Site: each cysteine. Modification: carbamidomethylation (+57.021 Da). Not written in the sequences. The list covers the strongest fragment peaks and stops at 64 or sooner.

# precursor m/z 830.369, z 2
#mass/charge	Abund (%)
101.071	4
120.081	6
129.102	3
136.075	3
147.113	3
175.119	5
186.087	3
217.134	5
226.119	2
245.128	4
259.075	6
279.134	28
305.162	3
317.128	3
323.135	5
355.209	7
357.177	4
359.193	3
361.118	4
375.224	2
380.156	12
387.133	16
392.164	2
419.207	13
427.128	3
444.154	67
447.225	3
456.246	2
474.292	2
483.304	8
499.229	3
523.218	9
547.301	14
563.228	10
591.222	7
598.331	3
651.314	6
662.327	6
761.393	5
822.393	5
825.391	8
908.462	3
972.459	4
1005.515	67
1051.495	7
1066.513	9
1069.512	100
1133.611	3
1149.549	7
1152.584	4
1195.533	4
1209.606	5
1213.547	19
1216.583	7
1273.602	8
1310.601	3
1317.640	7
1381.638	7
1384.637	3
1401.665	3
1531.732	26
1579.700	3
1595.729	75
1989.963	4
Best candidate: [-17.0265]-QM[+15.9949]QGFPFYDKPM[+15.9949]R, probability 99%
Theoretical neutral mass: 1658.7221 Da
Share of listed intensity explained: 65%
Cleavages seen: 10 of 12
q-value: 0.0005
Ion assignments: y8 (1069.512), y8-CH4SO (1005.515), b4 (444.154), b3 (387.133), y4 (547.301), y3 (419.207), b4-CH4SO (380.156), a5 (563.228), PFYD internal (523.218), y6 (825.391), y10 (1273.602), y4-CH4SO (483.304), b5 (591.222), y9 (1216.583), y3-CH4SO (355.209), y8-H2O (1051.495), y5 (662.327), b2 (259.075), PFYDK internal (651.314), immonium F (120.081), y10-CH4SO (1209.606), y6-CH4SO (761.393), FP-CO internal (217.134), b3-CH4SO (323.135), y1 (175.119), y9-CH4SO (1152.584), y7 (972.459), immonium Q (101.071), FP internal (245.128), immonium Y (136.075), b4-NH3 (427.128), y7-CH4SO (908.462), y11 (1401.665), y11-NH3 (1384.637), y5-CH4SO (598.331), QG internal (186.087)

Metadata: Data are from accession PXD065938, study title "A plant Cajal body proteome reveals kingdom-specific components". Material from Nicotiana benthamiana was analysed. Sample details: material: leaf nuclear fractions and isolated Cajal bodies; extract: fluorescence-activated sorted nuclei and particles, crosslink reversed; method: label-free, Orbitrap Exploris 480, top20 HCD; pooled peak list. Enzyme used for proteolysis: trypsin. Peaks come from MaxQuant's processed lists, in which most multiply charged fragments are given as 1+.